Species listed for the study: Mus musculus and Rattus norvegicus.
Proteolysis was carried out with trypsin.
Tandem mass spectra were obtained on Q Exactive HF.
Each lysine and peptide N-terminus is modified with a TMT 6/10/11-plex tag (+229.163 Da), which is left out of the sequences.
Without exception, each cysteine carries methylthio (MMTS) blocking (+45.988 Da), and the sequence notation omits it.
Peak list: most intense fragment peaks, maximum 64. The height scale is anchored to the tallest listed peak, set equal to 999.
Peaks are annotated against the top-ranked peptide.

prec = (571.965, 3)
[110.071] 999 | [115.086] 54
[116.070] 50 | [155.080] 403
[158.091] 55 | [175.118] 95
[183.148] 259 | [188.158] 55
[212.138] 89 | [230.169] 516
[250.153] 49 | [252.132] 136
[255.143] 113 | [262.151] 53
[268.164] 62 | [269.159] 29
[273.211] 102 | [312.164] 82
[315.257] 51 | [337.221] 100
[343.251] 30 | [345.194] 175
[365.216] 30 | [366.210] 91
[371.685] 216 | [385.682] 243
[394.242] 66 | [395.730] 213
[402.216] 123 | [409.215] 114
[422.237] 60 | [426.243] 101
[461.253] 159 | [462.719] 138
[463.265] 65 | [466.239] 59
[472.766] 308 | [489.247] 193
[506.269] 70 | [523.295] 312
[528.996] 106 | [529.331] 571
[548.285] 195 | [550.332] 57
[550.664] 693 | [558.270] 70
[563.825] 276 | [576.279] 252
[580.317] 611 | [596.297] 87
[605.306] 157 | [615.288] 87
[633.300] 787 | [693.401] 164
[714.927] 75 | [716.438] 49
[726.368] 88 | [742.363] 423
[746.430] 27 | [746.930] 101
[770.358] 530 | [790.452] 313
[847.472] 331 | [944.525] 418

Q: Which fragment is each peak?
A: 175.12: y1 | 426.24: y4 | 523.30: y5 | 262.15: y5^2 | 580.32: y6 | 693.40: y7 | 790.45: y8 | 395.73: y8^2 | 847.47: y9 | 944.53: y10 | 472.77: y10^2 | 345.19: b1 | 402.22: b2 | 489.25: b3 | 576.28: b4 | 633.30: b5 | 770.36: b6 | 385.68: b6^2 | 462.72: b8^2 | 596.30: b11^2 | 158.09: y1-NH3 | 255.14: y2-NH3 | 312.16: y3-NH3 | 409.22: y4-NH3 | 506.27: y5-NH3 | 558.27: b4-H2O | 615.29: b5-H2O | 461.25: a3 | 548.29: a4 | 605.31: a5 | 742.36: a6 | 155.08: int PG | 252.13: int PGP | 268.16: int GPI | 365.22: int PGPI | 422.24: int PGPIG | 110.07: imm. H | 230.17: intact tag

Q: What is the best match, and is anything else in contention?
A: DGSSGHPGPIGPPGPR, 99%

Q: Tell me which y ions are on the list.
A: y1, y4, y5, y6, y7, y8, y9 and y10.

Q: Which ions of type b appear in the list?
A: b1, b2, b3, b4, b5, b6, b8 and b11.